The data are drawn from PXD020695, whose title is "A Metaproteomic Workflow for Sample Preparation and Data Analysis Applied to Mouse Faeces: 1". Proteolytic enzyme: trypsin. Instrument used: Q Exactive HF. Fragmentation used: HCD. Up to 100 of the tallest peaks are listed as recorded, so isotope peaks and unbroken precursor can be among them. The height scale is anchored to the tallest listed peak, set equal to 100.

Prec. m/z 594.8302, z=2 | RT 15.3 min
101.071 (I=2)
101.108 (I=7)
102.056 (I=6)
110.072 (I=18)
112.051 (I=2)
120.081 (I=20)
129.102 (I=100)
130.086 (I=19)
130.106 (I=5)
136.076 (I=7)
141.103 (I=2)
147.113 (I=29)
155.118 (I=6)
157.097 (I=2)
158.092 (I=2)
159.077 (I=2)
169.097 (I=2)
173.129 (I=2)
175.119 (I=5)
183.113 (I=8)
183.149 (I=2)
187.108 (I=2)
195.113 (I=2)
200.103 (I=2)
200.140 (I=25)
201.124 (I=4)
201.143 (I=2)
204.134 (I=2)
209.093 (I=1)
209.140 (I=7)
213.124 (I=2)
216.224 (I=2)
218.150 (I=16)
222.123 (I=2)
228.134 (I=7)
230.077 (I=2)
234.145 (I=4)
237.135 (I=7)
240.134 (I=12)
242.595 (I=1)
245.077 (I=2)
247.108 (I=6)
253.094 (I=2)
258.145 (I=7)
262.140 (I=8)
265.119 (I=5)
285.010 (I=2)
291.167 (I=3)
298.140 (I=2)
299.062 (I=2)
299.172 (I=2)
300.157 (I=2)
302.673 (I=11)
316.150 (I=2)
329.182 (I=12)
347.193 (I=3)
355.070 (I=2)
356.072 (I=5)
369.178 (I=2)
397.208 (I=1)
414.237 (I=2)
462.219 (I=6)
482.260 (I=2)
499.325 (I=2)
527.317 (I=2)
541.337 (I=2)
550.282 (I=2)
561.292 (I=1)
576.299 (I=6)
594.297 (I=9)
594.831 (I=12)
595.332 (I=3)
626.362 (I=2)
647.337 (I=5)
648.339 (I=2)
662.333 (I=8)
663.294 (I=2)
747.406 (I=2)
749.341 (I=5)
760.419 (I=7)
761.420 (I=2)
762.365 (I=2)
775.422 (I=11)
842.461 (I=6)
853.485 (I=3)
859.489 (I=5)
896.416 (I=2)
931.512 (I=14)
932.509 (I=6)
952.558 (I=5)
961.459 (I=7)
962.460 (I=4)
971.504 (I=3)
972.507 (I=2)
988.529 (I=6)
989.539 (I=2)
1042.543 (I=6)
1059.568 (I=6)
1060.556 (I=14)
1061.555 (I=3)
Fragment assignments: a1 at 101.11; immonium E at 102.06; y1-H2O at 129.10; y1-NH3 at 130.09; y1-H2O iso1 at 130.11; y1 at 147.11; y2-H2O at 200.14; y2-NH3 at 201.12; y2-H2O iso1 at 201.14; y2 at 218.15; b2-H2O at 240.13; b2 at 258.15; b3-NH3 at 298.14; internal-TVD at 316.15; y3-H2O at 329.18; y3 at 347.19; b4-NH3 at 397.21; b4 at 414.24; y4 at 462.22; a5 at 499.33; b5 at 527.32; y5 at 561.29; parent^2 at 594.83; parent^2 iso1 at 595.33; y6 at 662.33; y7 at 775.42; b8 at 842.46; y9 at 931.51; y9 iso1 at 932.51; b9 at 971.50; b9 iso1 at 972.51; b10 at 1042.54; y10 at 1060.56; y10 iso1 at 1061.56
Proposed peptides:
#1 KEGVITVDEAK - 99%
Modifications: none
Formula: C51H89N13O19
Calculated mass: 1187.6398 Da
Intensity explained: 57%
Bond coverage: 9 of 10
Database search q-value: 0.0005